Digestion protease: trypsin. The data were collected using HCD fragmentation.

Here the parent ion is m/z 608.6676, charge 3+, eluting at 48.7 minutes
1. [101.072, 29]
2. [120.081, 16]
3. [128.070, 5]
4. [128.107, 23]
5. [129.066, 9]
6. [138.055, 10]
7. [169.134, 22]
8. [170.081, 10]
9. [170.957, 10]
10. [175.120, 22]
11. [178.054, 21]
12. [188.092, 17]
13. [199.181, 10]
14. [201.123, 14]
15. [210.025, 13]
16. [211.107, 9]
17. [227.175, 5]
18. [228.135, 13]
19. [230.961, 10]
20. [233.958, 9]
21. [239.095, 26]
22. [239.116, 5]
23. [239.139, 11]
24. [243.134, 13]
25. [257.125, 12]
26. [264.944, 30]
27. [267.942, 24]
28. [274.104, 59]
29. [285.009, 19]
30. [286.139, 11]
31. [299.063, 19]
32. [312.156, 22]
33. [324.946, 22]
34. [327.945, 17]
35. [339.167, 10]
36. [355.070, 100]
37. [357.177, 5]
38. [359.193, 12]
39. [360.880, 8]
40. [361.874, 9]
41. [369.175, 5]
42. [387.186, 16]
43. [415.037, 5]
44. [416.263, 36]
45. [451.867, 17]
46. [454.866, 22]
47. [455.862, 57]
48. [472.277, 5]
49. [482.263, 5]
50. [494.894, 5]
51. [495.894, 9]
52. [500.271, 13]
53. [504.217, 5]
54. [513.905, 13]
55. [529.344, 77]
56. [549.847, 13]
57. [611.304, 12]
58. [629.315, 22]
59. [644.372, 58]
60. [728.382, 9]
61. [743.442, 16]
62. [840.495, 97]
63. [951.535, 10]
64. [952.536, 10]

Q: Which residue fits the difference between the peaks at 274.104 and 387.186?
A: Here the gap is 113.082, a match for leucine or isoleucine (L/I) with its residue mass of 113.084.

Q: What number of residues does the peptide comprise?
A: 17 residues long.

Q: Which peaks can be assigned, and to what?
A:
175.120  y1 +R
416.263  y4 +GAL
529.344  y5 +L
644.372  y6 +D
743.442  y7 +V
840.495  y8 +P
274.104  b3 +TGD
387.186  b4 +L
500.271  b5 +L
629.315  b6 +E
728.382  b7 +V
951.535  y9-NH3
369.175  b4-H2O
482.263  b5-H2O
611.304  b6-H2O
359.193  a4
472.277  a5
286.139  int. GDL
312.156  int. PVD
339.167  int. EVQ-H2O
357.177  int. EVQ
101.072  immonium Q
952.536  y9-NH3 isotope

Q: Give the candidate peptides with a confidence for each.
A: TGDLLEVQQPVDLGALR
Confidence: 0.99

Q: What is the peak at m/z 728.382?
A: Assignment for m/z 728.382: b7, i.e. the first 7 residues (TGDLLEV), charge 1+.

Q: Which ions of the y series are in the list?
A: y1, y4, y5, y6, y7 and y8.